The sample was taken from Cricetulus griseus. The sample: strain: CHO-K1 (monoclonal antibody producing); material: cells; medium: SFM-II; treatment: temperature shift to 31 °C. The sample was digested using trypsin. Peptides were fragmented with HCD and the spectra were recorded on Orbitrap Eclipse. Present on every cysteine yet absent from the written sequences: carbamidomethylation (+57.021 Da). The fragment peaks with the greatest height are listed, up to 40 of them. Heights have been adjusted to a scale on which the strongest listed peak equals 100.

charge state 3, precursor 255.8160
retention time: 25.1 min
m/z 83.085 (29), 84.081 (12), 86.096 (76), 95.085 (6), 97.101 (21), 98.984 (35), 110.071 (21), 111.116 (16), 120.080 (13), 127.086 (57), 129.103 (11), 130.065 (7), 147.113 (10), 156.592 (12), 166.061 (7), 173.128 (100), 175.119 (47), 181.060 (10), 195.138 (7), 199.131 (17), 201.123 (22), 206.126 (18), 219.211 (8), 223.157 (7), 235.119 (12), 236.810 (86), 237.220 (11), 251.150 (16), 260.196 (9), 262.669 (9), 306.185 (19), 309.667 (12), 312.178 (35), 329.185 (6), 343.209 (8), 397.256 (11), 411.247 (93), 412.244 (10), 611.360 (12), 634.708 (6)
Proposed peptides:
  GPSIVHR: 98%
Modifications: none | Calculated monoisotopic mass: 764.4293 Da | Cleavages seen: 6 of 6 | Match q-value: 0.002 | Cleavage: one end was not made by the enzyme | Order taken from the database: none
Interpreted peaks: 86.096 (imm. L/I); 110.071 (imm. H); 127.086 (a2+); 156.592 (y2++); 173.128 (int. SI-CO); 175.119 (y1+); 201.123 (int. SI); 206.126 (y3++); 236.810 (y6+++); 262.669 (y4++); 306.185 (y5++); 312.178 (y2+); 411.247 (y3+); 611.360 (y5+)